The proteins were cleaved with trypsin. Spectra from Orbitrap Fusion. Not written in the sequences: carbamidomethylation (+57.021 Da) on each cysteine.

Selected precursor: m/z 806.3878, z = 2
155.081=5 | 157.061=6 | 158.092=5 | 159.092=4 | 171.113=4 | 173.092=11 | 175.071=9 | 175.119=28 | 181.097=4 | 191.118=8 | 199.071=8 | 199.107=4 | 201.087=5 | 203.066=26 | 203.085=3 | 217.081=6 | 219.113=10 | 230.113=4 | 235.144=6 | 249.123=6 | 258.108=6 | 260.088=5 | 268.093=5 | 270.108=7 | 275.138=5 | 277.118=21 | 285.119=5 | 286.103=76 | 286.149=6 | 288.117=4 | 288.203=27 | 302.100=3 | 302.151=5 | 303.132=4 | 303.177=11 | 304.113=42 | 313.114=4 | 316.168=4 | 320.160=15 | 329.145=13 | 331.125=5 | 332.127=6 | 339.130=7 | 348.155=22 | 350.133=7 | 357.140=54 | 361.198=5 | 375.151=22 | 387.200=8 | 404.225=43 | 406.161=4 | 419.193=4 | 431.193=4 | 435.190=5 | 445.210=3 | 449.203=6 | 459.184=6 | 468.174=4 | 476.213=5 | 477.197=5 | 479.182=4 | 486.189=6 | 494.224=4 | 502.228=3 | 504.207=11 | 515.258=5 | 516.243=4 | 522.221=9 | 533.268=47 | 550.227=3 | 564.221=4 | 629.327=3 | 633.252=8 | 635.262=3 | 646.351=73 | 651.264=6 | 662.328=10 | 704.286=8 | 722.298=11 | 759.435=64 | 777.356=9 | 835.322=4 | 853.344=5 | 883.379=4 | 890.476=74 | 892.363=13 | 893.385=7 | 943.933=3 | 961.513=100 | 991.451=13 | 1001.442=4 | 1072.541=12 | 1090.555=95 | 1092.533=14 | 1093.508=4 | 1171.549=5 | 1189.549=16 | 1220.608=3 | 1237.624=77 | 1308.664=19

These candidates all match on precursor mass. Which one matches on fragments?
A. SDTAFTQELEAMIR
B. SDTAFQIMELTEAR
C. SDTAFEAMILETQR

Option C.

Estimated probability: 99%
Peak annotations:
mz,ion
155.081,internal TA-H2O
158.092,y1-NH3+
173.092,internal TA
175.071,a2+
175.119,y1+
191.118,internal AF-CO
199.071,internal DT-H2O
201.087,internal EA
203.066,b2+
203.085,internal AM
217.081,internal DT
219.113,internal AF
230.113,internal TQ
249.123,internal FE-CO
270.108,internal DTA-H2O
277.118,internal FE
286.103,b3-H2O+
286.149,y2-NH3+
288.117,internal DTA
302.151,internal TAF-H2O
303.177,y2+
304.113,b3+
316.168,internal AMI
320.160,internal TAF
332.127,internal EAM
348.155,internal AFE
357.140,b4-H2O+
375.151,b4+
387.200,y3-NH3+
404.225,y3+
419.193,internal AFEA
435.190,internal DTAF
445.210,internal EAMI
449.203,internal TAFE
494.224,a5+
504.207,b5-H2O+
515.258,y4-H2O+
516.243,y4-NH3+
522.221,b5+
533.268,y4+
629.327,y5-NH3+
633.252,b6-H2O+
646.351,y5+
651.264,b6+
704.286,b7-H2O+
722.298,b7+
759.435,y6+
835.322,b8-H2O+
853.344,b8+
890.476,y7+
961.513,y8+
1072.541,y9-H2O+
1090.555,y9+
1220.608,y10-NH3+
1237.624,y10+
1308.664,y11+